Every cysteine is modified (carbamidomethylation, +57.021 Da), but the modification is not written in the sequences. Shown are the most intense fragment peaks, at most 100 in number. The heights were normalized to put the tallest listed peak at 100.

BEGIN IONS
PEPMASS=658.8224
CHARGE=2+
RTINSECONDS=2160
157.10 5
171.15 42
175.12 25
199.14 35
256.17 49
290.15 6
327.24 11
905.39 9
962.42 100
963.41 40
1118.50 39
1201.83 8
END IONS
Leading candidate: VVGVGGGGCNAVDR 90%
Molecular formula: C52H89N19O19S; Monoisotopic mass: 1315.6303 Da; Precursor mass error: -0.0 ppm; Explained intensity: 84%; Bond coverage: 6 of 13; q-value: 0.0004; Precursor neutral mass: 1315.630 Da; Order not shown by the fragments: G6-V12
Annotation: {"y1": 175.12, "y2": 290.15, "y9": 905.39, "y10": 962.42, "y12": 1118.50, "b2": 199.14, "b3": 256.17, "a2": 171.15, "internal-VG": 157.10}

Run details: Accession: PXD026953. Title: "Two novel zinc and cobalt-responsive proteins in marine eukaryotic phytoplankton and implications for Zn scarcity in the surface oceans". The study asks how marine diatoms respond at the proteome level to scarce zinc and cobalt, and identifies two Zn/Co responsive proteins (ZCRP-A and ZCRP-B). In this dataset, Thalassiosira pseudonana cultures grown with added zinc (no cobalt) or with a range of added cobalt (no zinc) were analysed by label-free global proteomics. Sample details: organism: Thalassiosira pseudonana; strain: CCMP1335; material: whole cells; treatment: cobalt added (no zinc); time: log phase; medium: EDTA-buffered trace metal seawater medium. Peptides were produced with trypsin as the protease. Recorded on Q Exactive.